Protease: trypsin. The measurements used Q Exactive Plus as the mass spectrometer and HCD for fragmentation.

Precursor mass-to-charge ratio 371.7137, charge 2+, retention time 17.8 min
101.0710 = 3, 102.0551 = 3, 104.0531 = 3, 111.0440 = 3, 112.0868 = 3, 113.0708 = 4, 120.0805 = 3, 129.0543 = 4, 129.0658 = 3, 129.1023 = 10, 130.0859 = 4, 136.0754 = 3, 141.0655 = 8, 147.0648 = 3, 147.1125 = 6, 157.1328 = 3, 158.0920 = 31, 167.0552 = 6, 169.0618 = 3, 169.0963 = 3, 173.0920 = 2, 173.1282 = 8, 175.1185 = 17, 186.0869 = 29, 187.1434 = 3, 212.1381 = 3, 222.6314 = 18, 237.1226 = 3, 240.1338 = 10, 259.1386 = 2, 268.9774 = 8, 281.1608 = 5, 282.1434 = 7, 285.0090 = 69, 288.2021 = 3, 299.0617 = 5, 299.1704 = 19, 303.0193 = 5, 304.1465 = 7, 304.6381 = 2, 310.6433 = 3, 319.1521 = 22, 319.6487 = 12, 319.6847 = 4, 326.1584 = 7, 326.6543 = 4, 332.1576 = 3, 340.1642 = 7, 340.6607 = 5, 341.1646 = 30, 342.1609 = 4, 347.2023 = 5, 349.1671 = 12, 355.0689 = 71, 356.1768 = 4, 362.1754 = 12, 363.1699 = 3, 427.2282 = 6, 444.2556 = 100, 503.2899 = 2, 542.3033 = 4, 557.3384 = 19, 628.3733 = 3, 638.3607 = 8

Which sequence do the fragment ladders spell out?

A neutral mass of 741.413 Da follows from the precursor at m/z 371.7137 with charge 2+.

y series, C-terminal end first, starting from the mass of water plus a proton (19.018):
y1 175.1185: +156.1007 = R
y3 347.2023: +172.0838 = possibly A + T
y4 444.2556: +97.0533 = P
y5 557.3384: +113.0828 = L/I
y6 628.3733: +71.0349 = A
End of the y ladder to MH+: 114.05 = N

The b series goes from the N-terminus, and its starting value is a proton (1.007):
b2 186.0869: +185.0796 = possibly A + N, or G + Q
b3 299.1704: +113.0835 = L/I

What the steps support is NALP<172.0838>R; they leave the rest open. L is written for L/I.

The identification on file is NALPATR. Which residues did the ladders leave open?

172.0838 Da is AT, whose residues add up to 172.085.
Total: 741.413 Da calculated, 741.413 Da from the precursor.

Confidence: 0.99
Assigned peaks: 112.0868: imm. R-NH3; 158.0920: a2; 169.0618: b2-NH3; 175.1185: y1; 186.0869: b2; 222.6314: y4 2+; 259.1386: y2-NH3; 281.1608: b3-H2O; 282.1434: b3-NH3; 299.1704: b3; 347.2023: y3; 427.2282: y4-NH3; 444.2556: y4; 557.3384: y5; 628.3733: y6